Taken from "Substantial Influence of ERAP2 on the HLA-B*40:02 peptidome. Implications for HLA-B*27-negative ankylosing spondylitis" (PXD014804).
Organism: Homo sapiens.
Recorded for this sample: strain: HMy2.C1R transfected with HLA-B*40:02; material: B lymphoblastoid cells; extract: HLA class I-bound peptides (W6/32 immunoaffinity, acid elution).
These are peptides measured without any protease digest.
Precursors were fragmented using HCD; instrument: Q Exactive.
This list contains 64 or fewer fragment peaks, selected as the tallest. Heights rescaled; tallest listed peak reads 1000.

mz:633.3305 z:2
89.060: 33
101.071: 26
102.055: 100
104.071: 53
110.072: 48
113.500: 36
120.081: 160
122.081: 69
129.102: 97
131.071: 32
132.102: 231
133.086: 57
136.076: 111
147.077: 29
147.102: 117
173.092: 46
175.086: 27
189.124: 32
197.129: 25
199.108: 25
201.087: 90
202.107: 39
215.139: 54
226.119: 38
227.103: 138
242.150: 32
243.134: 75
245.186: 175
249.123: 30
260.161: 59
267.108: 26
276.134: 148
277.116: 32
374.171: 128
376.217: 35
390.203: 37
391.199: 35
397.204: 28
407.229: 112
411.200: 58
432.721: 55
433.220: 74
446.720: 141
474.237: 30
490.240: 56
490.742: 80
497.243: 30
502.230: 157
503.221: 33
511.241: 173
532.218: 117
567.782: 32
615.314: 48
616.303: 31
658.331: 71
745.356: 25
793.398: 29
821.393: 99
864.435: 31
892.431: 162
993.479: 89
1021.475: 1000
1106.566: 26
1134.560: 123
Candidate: FERPQYAEIL, confident
PTMs: none
Elemental formula: C59H88N14O17
Share of listed intensity explained: 60%
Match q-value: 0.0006
Measured neutral mass: 1264.646 Da
Fragment ions:
- 101.07: imm Q
- 102.06: imm E
- 120.08: imm F
- 132.10: y1
- 136.08: imm Y
- 173.09: int. AE-CO
- 201.09: int. AE
- 215.14: int. EI-CO
- 226.12: int. PQ
- 243.13: int. EI
- 245.19: y2
- 249.12: a2
- 277.12: b2
- 411.20: b6^2
- 433.22: b3
- 446.72: b7^2
- 511.24: b8^2
- 567.78: b9^2
- 658.33: b5
- 793.40: a6
- 821.39: b6
- 864.44: a7
- 892.43: b7
- 993.48: a8
- 1021.48: b8
- 1106.57: a9
- 1134.56: b9